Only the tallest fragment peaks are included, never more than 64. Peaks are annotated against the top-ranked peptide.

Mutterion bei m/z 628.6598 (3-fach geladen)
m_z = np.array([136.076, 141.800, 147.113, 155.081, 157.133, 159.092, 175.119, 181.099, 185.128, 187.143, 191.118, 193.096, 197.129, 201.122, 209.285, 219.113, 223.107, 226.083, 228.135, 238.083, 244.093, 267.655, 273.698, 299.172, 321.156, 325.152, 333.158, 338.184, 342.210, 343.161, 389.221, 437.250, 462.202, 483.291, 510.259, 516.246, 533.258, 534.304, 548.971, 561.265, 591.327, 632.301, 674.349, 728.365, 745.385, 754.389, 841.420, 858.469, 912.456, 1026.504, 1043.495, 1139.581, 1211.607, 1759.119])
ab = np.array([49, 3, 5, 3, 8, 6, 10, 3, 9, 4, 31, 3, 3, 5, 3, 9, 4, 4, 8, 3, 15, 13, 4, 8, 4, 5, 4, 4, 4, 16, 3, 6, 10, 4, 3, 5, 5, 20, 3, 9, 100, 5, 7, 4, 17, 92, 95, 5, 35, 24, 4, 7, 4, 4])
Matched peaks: immonium Y at 136.076; internal GP at 155.081; internal IA-CO at 157.133; y1 at 175.119; internal IA at 185.128; a2 at 191.118; internal PV at 197.129; b2 at 219.113; internal NE-H2O at 226.083; internal LN at 228.135; internal NE at 244.093; y4^2 at 267.655; internal ALN at 299.172; y2-NH3 at 321.156; internal NEV-H2O at 325.152; b3 at 333.158; y2 at 338.184; internal NEV at 343.161; y3 at 437.250; b4 at 462.202; y4 at 534.304; b5 at 561.265; y5 at 591.327; b6 at 674.349; b7-NH3 at 728.365; b7 at 745.385; y6 at 754.389; y7 at 841.420; b8 at 858.469; y8 at 912.456; y9 at 1026.504; y10 at 1139.581
Ranking:
1) AFNEVIALNASYGPVYR (confidence 0.99)
Modified residues: none
Elemental formula: C87H130N22O25
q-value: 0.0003
Protein match: Tetratricopeptide repeat-containing protein (SAMN05444388_1117, A0A1M5T6F1)
Species: Flavobacterium johnsoniae
Observed mass: 1882.958 Da

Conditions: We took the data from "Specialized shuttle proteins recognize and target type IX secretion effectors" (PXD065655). Source organism: Flavobacterium johnsoniae. Sample conditions: strain: CJ1827 (streptomycin-resistant derivative of ATCC 17061); material: cell lysate; medium: Casitone Yeast Extract (CYE); extract: anti-GFP co-immunoprecipitation after DSSO cross-linking. Proteins were subjected to digestion with trypsin. Tandem mass spectra were obtained on Q Exactive Plus. The peak lists were processed by MaxQuant, which moves fragments of known charge to their 1+ m/z.